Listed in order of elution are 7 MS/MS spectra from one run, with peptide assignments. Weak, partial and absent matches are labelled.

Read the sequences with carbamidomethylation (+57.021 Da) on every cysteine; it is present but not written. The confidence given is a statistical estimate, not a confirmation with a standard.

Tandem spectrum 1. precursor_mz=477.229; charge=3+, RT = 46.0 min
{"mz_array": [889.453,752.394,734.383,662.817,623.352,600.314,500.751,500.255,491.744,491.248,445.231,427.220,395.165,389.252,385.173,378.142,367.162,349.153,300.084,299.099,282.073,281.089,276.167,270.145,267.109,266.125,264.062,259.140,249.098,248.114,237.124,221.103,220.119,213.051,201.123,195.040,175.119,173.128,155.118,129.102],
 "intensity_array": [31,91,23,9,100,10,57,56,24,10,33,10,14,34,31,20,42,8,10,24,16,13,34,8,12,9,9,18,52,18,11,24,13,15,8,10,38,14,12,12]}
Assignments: y1 +R at 175.119 | y2 +T at 276.167 | y3 +L at 389.252 | y5 +FS at 623.352 | y6 +E at 752.394 | y7 +H at 889.453 | y7++ at 445.231 | b2 +DN[Ammonia-loss] at 213.051 | b3 +S at 300.084 | y2-NH3 at 259.140 | y6-H2O at 734.383 | y8-H2O++ at 500.255 | y8-NH3++ at 500.751 | y10-H2O++ at 600.314 | b2-H2O at 195.040 | b3-H2O at 282.073 | b7-H2O++ at 395.165 | internal-SI-CO at 173.128 | internal-SI at 201.123 | internal-HE-H2O at 249.098 | internal-QH at 266.125 | internal-HE at 267.109
Peptide call: DN[Ammonia-loss]SIQHEFSLTR
Confidence in the match: fair, 70%
Other possibilities: another sequence or form (speculative, 30%)

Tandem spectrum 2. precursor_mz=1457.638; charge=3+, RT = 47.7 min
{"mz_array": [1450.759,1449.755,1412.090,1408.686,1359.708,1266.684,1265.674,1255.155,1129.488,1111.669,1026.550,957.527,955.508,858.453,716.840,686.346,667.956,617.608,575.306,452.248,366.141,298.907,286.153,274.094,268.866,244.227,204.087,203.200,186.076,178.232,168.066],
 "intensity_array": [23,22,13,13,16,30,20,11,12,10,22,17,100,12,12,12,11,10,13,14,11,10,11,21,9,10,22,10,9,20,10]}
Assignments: y5 at 575.306 | y8 +PSV at 858.453 | y9 +P at 955.508 | y10 +A at 1026.550 | y13 +PAA at 1265.674 | y15 +PS at 1449.755 | b5++ at 286.153 | b6 +D at 686.346 | internal-PPSVA at 452.248 | y13 iso1 at 1266.684 | y15 iso1 at 1450.759
Peptide call: VKLDDDS[Phospho]EEDEESRECQESTSSVANPSPAAAPPSVAVEEK as its M+2 isotope
Confidence in the match: speculative, 10%
Other possibilities: VKLDDDSEEDEESRECQESTSS[Phospho]VANPSPAAAPPSVAVEEK as its M+2 isotope (speculative, 10%); VKLDDDSEEDEESRECQES[Phospho]TSSVANPSPAAAPPSVAVEEK as its M+2 isotope (speculative, 10%); VKLDDDSEEDEESRECQESTS[Phospho]SVANPSPAAAPPSVAVEEK as its M+2 isotope (speculative, 10%); another sequence or form (tentative, 60%)

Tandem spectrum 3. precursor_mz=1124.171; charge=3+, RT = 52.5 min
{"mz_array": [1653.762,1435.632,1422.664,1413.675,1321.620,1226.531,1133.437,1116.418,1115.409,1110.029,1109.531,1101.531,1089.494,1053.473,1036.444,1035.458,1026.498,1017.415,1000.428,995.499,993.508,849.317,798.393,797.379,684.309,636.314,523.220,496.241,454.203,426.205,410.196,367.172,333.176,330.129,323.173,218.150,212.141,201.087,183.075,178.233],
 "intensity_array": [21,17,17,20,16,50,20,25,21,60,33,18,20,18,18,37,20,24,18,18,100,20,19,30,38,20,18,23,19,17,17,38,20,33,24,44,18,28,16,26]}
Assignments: y2 +AK at 218.150 | y3 +D at 333.176 | y4 +Y at 496.241 | y6 +GM at 684.309 | y7 +L at 797.379 | y9 +PV at 993.508 | y15 at 1653.762 | y21++ at 1110.029 | b3 +TQH at 367.172 | b4 +S at 454.203 | b7 +S[Phospho]LD at 849.317 | b5-H3PO4 at 523.220 | b6-H3PO4 at 636.314 | b10-H3PO4 at 1053.473 | b10-H2O at 1133.437 | internal-PPQ at 323.173
Peptide call: TQHSS[Phospho]LDQSSPPQSGVSASYN[Deamidated]HPVLGMYDAK as its M+1 isotope
Confidence in the match: tentative, 55%
Other possibilities: TQHSS[Phospho]LDQSSPPQSGVSASYNHPVLGMYDAK as its M+2 isotope (speculative, 25%); TQHSSLDQSS[Phospho]PPQSGVSASYNHPVLGMYDAK as its M+2 isotope (speculative, 5%); another sequence or form (speculative, 15%)
From protein: Histone deacetylase 4 (Hdac4, Q6NZM9)
Protein's organism: Mus musculus

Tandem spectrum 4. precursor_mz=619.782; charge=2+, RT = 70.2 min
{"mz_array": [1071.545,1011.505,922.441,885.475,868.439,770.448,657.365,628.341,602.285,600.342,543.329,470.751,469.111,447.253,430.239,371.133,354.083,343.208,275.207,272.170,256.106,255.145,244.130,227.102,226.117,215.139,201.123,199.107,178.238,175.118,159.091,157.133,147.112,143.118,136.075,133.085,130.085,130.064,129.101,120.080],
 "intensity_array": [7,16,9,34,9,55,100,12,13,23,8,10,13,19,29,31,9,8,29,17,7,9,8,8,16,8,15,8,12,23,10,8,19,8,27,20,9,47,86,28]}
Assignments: y1 +R at 175.118 | y2 +P at 272.170 | y3 +A at 343.208 | y4 +S at 430.239 | y6 +GI at 600.342 | y7 +G at 657.365 | y8 +L at 770.448 | y9 +D at 885.475 | y10 +W at 1071.545 | b2 +S[Phospho]W at 354.083 | b3 +D at 469.111 | y2-NH3 at 255.145 | b2-H3PO4 at 256.106 | b3-H3PO4 at 371.133 | internal-IS at 201.123 | imm. W at 159.091
Peptide call: S[Phospho]WDLGGISAPR
Confidence in the match: firm, 99%
PTMs: phosphorylation on S1
Monoisotopic mass: 1237.5493 Da
Bonds covered: 9 of 10
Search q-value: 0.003
From protein: PH and SEC7 domain-containing protein 1 (Psd, Q5DTT2)
Protein's organism: Mus musculus
Residues whose order the peaks leave open: G6-I7

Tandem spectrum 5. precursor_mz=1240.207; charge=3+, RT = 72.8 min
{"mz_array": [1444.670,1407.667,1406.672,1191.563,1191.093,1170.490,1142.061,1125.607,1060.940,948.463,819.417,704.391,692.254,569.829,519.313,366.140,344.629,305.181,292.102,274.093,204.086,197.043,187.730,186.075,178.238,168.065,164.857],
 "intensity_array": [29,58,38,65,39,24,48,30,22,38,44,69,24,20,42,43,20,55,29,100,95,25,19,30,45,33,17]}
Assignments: y3 +GTK at 305.181 | y5 +TL at 519.313 | y7 +GQ at 704.391 | y8 +D at 819.417 | y9 +E at 948.463 | y14 at 1406.672 | b7-H3PO4 at 692.254 | y14 iso1 at 1407.667
Peptide call: SDSS[Phospho]EGFLQLPHQDSQDSSSVGSNSLEDGQTLGTK as its M+1 isotope
Confidence in the match: speculative, 10%
Other possibilities: S[Phospho]DSSEGFLQLPHQDSQDSSSVGSNSLEDGQTLGTK as its M+1 isotope (speculative, 10%); SDS[Phospho]SEGFLQLPHQDSQDSSSVGSNSLEDGQTLGTK as its M+1 isotope (speculative, 10%); SDSSEGFLQLPHQDS[Phospho]QDSSSVGSNSLEDGQTLGTK as its M+1 isotope (speculative, 5%); another sequence or form (fair, 65%)

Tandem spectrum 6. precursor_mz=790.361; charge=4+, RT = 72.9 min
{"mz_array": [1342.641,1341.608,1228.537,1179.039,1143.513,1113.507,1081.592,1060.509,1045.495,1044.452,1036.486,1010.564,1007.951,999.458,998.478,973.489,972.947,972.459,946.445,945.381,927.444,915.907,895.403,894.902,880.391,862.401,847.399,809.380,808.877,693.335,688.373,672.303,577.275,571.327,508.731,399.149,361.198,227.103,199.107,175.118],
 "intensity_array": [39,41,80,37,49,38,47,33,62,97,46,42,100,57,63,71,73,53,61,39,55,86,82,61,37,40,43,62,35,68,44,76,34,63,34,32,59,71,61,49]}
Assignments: y1 +R at 175.118 | y2 +W at 361.198 | y4 +SE at 577.275 | y7 +HNV at 927.444 | y8 +A at 998.478 | y9 +D at 1113.507 | y10 +D at 1228.537 | y11 +L at 1341.608 | y14++ +GAF at 808.877 | y16++ +GN[Deamidated] at 894.902 | y18++ +PE at 1007.951 | y18+++ at 672.303 | b10 at 945.381 | b11 +V at 1044.452 | b12 +V at 1143.513 | b8-H3PO4 at 693.335 | b10-H3PO4 at 847.399 | internal-PE-CO at 199.107 | internal-PE at 227.103 | internal-PEGN[Deamidated] at 399.149 | y14++ iso1 at 809.380 | y16++ iso1 at 895.403
Peptide call: AALSHSGS[Phospho]PGVVPEGN[Deamidated]GAFLDDAHNVSEWR as its M+1 isotope
Confidence in the match: good, 90%
PTMs: phosphorylation on S8 and deamidation on N16
Monoisotopic mass: 3156.3938 Da
Bonds covered: 13 of 29
From protein: Vacuolar protein sorting 13D (Vps13d, B1ART2)
Protein's organism: Mus musculus
Residues whose order the peaks leave open: A1-G10, P13-E14, G15-N16, G17-F19, H24-V26, S27-E28

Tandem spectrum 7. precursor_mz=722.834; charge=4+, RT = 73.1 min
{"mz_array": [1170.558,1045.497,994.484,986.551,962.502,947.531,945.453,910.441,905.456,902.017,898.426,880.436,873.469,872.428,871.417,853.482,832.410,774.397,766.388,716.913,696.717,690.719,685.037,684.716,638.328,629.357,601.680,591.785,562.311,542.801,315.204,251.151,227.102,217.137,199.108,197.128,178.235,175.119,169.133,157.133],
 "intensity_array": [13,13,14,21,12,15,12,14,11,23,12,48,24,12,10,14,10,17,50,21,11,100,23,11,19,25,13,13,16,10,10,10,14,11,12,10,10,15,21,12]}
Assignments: y1 +R at 175.119 | y7 at 910.441 | y13++ at 766.388 | y15++ +PM at 880.436 | y17++ +VE at 994.484 | y22+++ at 871.417
Peptide call: DCDCLHVVEPMPVRGPDVEAYCLR as its M+1 isotope
Confidence in the match: good, 90%
PTMs: only the fixed ones
Monoisotopic mass: 2886.2921 Da
Bonds covered: 6 of 23
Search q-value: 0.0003
From protein: Transmembrane protein 9B (Tmem9b, Q9JJR8)
Protein's organism: Mus musculus
Residues whose order the peaks leave open: D1-C2, D3-V7, V8-E9, P10-M11, P12-D17, V18-L23

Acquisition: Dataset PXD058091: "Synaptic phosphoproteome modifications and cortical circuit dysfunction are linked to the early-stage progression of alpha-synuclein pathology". The biological material was derived from Mus musculus. Sample details: strain: C57; material: sensorimotor cortex homogenate; treatment: alpha-synuclein preformed fibrils; time: 3 months post-injection; extract: phosphopeptide enrichment (PolyMAC). The sample was digested using trypsin. Spectra were acquired by HCD fragmentation; the instrument was Orbitrap Fusion Lumos.